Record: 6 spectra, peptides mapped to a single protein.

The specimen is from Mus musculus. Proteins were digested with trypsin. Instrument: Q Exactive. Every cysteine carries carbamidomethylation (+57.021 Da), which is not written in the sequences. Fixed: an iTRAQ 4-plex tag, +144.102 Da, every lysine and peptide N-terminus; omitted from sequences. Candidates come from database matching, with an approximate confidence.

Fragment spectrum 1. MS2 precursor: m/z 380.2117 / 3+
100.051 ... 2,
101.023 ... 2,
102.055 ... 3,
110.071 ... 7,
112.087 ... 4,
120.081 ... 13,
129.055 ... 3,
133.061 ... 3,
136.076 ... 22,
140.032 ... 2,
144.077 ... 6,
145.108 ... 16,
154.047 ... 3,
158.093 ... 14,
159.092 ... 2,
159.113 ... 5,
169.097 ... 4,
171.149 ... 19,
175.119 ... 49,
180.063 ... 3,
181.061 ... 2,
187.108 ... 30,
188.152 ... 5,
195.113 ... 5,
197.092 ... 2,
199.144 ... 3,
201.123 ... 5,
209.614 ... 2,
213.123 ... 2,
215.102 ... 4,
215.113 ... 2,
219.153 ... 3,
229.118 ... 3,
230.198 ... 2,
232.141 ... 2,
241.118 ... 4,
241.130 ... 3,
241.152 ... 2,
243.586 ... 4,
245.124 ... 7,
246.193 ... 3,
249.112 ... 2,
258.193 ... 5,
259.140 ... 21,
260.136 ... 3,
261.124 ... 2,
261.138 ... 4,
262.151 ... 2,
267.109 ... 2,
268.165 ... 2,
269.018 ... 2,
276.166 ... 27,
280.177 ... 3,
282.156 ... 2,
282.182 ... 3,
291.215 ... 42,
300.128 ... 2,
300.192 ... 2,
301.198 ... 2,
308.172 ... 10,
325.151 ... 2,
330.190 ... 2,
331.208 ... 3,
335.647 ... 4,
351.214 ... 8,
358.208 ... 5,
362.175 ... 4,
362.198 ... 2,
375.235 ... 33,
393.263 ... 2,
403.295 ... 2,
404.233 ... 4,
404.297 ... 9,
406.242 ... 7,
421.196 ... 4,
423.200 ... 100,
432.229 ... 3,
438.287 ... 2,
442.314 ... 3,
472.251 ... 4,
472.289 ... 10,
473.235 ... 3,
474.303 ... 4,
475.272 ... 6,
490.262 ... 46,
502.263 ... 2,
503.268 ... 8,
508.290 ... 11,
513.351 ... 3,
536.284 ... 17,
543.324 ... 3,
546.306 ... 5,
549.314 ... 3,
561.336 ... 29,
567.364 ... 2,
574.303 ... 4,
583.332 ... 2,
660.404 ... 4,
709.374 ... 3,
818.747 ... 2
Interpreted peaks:
175.12 y1 +R
276.17 y2 +T
375.24 y3 +V
490.26 y4 +D
308.17 b1 +Y
423.20 b2 +D
536.28 b3 +L
158.09 y1-NH3
259.14 y2-NH3
358.21 y3-NH3
472.25 y4-H2O
473.24 y4-NH3
280.18 a1
508.29 a3
187.11 int. DV-CO
201.12 int. VT
215.10 int. DV
229.12 int. DL
112.09 imm(R-NH3)
136.08 imm(Y)
145.11 whole tag
Leading candidate: YDLLDVTR (prob. 99%)

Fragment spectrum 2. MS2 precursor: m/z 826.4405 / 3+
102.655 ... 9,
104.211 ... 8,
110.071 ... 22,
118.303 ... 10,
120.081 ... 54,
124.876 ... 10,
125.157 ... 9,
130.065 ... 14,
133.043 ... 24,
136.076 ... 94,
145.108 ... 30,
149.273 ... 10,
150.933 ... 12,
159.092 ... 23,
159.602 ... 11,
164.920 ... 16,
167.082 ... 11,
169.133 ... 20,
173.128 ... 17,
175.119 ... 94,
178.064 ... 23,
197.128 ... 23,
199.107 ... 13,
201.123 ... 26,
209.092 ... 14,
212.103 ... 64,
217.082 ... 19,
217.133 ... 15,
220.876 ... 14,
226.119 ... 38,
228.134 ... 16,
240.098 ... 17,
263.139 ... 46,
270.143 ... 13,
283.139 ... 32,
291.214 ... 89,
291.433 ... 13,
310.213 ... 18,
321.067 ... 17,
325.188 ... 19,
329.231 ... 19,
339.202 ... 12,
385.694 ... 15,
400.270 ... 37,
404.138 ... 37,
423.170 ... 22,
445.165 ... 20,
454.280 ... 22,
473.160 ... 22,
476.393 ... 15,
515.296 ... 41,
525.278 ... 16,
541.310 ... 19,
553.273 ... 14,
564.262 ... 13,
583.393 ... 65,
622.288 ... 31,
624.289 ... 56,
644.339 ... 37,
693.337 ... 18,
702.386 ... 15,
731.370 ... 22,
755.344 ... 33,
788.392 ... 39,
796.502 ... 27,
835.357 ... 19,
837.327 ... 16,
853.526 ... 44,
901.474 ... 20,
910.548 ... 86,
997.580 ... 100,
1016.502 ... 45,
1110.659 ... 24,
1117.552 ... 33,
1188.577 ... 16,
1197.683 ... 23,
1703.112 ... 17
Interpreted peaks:
175.12 y1 +R
583.39 y5
796.50 y8 +GGV
853.53 y9 +G
910.55 y10 +G
997.58 y11 +S
1110.66 y12 +L
329.23 b2 +AL
400.27 b3 +A
515.30 b4 +D
644.34 b5 +E
731.37 b6 +S
788.39 b7 +G
901.47 b8 +L
1016.50 b9 +D
1117.55 b10 +T
310.21 int. PVL
136.08 imm(Y)
145.11 whole tag
Leading candidate: ALADESGLDTYSLSGGGGVPVLVR (prob. 99%)

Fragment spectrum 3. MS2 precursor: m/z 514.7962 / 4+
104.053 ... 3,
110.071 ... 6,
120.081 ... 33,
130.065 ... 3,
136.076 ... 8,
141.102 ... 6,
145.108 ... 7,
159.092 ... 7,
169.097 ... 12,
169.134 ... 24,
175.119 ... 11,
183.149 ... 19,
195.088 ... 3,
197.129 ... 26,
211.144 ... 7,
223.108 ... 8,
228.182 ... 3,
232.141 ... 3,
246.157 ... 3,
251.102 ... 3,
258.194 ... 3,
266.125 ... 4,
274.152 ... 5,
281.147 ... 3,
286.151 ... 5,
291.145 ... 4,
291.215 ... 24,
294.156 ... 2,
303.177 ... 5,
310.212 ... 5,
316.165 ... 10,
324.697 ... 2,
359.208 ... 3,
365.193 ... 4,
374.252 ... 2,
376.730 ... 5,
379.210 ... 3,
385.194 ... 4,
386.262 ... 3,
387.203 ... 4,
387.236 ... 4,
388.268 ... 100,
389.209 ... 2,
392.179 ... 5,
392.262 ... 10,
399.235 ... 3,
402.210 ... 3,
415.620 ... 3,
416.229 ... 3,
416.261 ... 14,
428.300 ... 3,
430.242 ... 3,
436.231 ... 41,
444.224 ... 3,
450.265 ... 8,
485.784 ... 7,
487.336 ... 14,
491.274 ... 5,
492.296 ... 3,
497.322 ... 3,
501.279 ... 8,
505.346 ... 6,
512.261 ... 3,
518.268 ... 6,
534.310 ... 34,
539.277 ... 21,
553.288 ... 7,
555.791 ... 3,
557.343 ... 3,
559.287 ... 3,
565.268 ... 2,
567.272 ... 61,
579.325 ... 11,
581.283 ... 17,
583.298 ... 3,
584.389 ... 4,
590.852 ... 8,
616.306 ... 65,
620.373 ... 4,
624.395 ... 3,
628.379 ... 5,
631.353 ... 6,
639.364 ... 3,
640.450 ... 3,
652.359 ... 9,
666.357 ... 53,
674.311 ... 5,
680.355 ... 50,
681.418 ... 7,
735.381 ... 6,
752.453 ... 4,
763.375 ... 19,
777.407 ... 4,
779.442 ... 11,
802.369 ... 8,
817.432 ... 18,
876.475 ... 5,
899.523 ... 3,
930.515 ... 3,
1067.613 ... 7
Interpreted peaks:
291.22 y1 +K
388.27 y2 +P
487.34 y3 +V
624.40 y4 +H
681.42 y5 +G
752.45 y6 +A
376.73 y6^2
899.52 y7 +F
450.27 y7^2
485.78 y8^2 +A
1067.61 y9 +P
534.31 y9^2
590.85 y10^2 +L
232.14 b1 +S
379.21 b2 +F
436.23 b3 +G
567.27 b4 +M
680.36 b5 +I
777.41 b6 +P
876.48 b7 +V
539.28 a4
652.36 a5
141.10 int. PA-CO
169.10 int. PA
169.13 int. PV-CO
183.15 int. IP-CO
195.09 int. GH
197.13 int. PV
211.14 int. IP
266.13 int. AGH
294.16 int. GHV
310.21 int. IPV
316.17 int. PAF
365.19 int. AGHV
387.20 int. PAFA
444.22 int. PAFAG
581.28 int. PAFAGH
104.05 imm(M)
110.07 imm(H)
120.08 imm(F)
145.11 whole tag
Leading candidate: SFGMIPVLPAFAGHVPK (prob. 99%)

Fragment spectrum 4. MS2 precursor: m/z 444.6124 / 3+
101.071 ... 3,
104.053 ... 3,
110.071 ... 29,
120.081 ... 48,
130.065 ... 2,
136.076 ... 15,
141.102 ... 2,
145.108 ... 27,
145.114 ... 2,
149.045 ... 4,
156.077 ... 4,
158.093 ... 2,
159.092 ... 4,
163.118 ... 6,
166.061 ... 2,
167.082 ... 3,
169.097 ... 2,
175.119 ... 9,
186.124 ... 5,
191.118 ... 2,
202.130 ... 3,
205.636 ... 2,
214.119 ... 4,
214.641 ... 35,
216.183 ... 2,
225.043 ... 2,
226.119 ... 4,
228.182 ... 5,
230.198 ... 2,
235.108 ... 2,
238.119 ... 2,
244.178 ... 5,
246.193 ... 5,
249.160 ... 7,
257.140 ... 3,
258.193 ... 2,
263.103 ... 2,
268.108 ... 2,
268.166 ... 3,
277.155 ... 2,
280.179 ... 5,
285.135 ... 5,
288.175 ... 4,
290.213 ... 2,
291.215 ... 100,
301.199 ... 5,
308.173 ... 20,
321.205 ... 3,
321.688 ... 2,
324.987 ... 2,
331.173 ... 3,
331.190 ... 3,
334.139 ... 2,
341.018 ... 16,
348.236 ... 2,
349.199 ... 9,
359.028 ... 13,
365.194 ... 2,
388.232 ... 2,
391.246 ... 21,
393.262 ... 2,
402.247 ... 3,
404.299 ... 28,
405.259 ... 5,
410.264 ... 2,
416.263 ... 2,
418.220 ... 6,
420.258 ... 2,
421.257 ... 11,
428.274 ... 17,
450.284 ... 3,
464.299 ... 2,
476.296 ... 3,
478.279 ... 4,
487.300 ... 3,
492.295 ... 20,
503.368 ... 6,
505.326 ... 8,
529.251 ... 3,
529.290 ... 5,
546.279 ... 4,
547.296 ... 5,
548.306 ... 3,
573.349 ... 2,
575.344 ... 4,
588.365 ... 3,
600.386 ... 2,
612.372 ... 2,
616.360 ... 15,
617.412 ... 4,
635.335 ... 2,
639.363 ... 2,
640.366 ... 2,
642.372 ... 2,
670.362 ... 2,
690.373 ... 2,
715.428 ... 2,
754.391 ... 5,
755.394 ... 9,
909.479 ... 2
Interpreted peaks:
291.22 y1 +K
404.30 y2 +I
503.37 y3 +V
617.41 y4 +N
244.18 b1 +V
391.25 b2 +F
616.36 b4 +PQ
715.43 b5 +V
600.39 y4-NH3
216.18 a1
588.37 a4
101.07 imm(Q)
120.08 imm(F)
145.11 whole tag
Leading candidate: VFPQVNVIK (prob. 99%)

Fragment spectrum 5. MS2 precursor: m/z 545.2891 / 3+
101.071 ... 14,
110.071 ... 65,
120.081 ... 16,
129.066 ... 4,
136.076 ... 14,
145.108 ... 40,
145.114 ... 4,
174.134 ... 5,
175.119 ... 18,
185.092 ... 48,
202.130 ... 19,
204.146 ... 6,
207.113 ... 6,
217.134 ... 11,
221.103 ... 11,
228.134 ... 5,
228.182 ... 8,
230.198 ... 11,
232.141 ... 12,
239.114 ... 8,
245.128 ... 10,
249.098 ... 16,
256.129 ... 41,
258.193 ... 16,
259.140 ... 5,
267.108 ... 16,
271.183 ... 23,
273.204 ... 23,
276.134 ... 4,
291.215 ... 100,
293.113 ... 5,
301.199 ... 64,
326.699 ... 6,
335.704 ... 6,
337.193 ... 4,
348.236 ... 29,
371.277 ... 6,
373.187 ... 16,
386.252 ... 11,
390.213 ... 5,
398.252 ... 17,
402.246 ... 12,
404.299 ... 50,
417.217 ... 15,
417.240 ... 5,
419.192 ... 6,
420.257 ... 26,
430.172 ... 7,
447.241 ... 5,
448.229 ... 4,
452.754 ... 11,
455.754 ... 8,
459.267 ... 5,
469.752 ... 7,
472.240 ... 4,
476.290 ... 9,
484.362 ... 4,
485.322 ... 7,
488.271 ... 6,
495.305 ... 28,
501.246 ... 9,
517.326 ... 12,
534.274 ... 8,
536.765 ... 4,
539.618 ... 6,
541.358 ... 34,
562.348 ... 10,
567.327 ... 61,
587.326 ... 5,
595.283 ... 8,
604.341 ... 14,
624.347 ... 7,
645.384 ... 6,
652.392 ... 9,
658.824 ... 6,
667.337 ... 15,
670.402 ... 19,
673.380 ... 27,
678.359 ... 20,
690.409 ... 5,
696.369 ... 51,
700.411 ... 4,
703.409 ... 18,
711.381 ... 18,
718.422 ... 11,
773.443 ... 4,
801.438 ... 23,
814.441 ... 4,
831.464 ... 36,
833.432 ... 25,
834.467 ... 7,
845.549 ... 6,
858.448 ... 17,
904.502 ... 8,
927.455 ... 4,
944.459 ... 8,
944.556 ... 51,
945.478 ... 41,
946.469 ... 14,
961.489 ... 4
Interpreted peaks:
291.22 y1 +K
420.26 y2 +E
567.33 y3 +F
696.37 y4 +E
833.43 y5 +H
417.22 y5^2
961.49 y6 +Q
667.34 y9^2 +PFQ
202.13 b1 +G
301.20 b2 +V
398.25 b3 +P
673.38 b5 +FQ
801.44 b6 +Q
469.75 b7^2 +H
534.27 b8^2 +E
402.25 y2-H2O
678.36 y4-H2O
944.46 y6-NH3
472.24 y6-H2O^2
536.77 y7-NH3^2
658.82 y9-NH3^2
174.13 a1
273.20 a2
645.38 a5
773.44 a6
539.62 prec-NH3^3
373.19 int. PFQ
501.25 int. PFQQ
101.07 imm(Q)
110.07 imm(H)
120.08 imm(F)
145.11 whole tag
Leading candidate: GVPFQQHEFEK (prob. 99%)

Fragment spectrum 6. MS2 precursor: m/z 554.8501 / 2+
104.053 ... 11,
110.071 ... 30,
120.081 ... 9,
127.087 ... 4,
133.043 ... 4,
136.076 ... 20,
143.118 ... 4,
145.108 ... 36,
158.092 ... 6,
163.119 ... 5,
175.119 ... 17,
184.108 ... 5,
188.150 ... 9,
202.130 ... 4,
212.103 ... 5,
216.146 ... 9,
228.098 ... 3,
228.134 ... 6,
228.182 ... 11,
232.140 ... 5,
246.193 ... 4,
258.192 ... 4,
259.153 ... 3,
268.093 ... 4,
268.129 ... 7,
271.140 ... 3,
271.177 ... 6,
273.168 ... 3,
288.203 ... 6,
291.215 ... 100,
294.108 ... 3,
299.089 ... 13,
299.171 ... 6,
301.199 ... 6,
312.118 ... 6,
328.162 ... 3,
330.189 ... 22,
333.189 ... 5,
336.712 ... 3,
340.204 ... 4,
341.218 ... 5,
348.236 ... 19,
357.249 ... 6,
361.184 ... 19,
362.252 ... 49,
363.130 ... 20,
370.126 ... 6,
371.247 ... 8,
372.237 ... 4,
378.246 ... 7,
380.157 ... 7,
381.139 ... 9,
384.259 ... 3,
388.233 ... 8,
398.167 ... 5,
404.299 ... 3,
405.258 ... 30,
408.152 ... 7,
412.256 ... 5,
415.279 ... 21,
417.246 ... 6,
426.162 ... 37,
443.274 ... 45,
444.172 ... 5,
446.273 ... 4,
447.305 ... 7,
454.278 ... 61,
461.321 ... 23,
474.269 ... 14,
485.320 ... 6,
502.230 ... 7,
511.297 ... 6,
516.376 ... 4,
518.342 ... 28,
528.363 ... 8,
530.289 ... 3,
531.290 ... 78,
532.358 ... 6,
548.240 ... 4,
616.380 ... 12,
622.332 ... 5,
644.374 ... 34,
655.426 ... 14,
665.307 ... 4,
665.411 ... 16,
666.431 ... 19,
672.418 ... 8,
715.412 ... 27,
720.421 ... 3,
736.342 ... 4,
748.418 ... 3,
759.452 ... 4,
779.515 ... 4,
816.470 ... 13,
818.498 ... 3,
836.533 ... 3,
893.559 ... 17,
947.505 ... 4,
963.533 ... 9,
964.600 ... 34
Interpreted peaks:
291.22 y1 +K
454.28 y2 +Y
666.43 y4 +LV
779.52 y5 +L
836.53 y6 +G
893.56 y7 +G
216.15 b1 +A
273.17 b2 +G
330.19 b3 +G
443.27 b4 +L
655.43 b6 +LV
188.15 a1
415.28 a4
228.13 int. GGL
341.22 int. GGLL
136.08 imm(Y)
145.11 whole tag
Leading candidate: AGGLLVYK (prob. 99%)

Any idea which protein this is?
Alpha-N-acetylglucosaminidase (Naglu, O88325).

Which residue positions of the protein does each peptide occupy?
ALADESGLDTYSLSGGGGVPVLVR (53-76), SFGMIPVLPAFAGHVPK (233-249), VFPQVNVIK (254-262), YDLLDVTR (556-563), AGGLLVYK (592-599), GVPFQQHEFEK (687-697).

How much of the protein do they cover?
That is 77 of 739 residues, so 10%.